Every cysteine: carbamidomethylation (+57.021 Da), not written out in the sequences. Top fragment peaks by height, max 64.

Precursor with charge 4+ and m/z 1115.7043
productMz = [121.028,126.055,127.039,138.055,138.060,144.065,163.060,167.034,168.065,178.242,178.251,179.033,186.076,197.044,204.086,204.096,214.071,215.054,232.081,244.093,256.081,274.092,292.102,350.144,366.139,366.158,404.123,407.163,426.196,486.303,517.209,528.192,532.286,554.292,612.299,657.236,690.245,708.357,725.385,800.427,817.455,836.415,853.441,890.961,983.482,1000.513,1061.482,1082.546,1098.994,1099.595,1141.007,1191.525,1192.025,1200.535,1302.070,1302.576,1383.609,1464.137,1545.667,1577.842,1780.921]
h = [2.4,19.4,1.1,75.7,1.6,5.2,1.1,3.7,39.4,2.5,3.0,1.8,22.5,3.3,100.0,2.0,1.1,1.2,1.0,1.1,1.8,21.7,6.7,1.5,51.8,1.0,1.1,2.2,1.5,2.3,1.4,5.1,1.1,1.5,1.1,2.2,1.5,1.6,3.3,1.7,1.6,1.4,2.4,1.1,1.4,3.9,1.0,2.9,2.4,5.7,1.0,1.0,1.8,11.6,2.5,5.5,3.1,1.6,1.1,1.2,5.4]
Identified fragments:
y_4	532.286
b_2	244.093
b_3	404.123
b_4	517.209
HexNAc fragment	138.055
HexNAc fragment	144.065
HexNAc-2H2O	168.065
HexNAc-H2O	186.076
HexNAc	204.086
NeuAc-H2O	274.092
NeuAc	292.102
HexHexNAc	366.139
Hex2HexNAc	528.192
HexHexNAcNeuAc	657.236
Y0++	1098.994
Y1++	1200.535
Y2++	1302.070
Y4++	1464.137
Y2++ M+1	1302.576
Ranking:
* DQCIVDDITYNVNDTFHK, glycosylated (about 2263 Da of glycan, composition uncertain) (0.90)
Neutral mass: 4458.788 Da

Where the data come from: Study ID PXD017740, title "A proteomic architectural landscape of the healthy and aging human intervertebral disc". The sample is from Homo sapiens. Pulverised disc tissue extracted with 4M GuHCl, ethanol precipitated, reduced/alkylated, trypsin/LysC digested, high-pH reversed-phase fractionated into 4 fractions; nanoLC C18 50 cm, Orbitrap Fusion Lumos, positive DDA, HCD, label-free MaxQuant LFQ. Recorded for this sample: material: intervertebral disc; extract: 4M guanidine hydrochloride extract, tryptic peptides; fraction: high pH reversed-phase fraction 2. Digestion enzyme: trypsin. MS instrument: Orbitrap Fusion Lumos | fragmentation: HCD.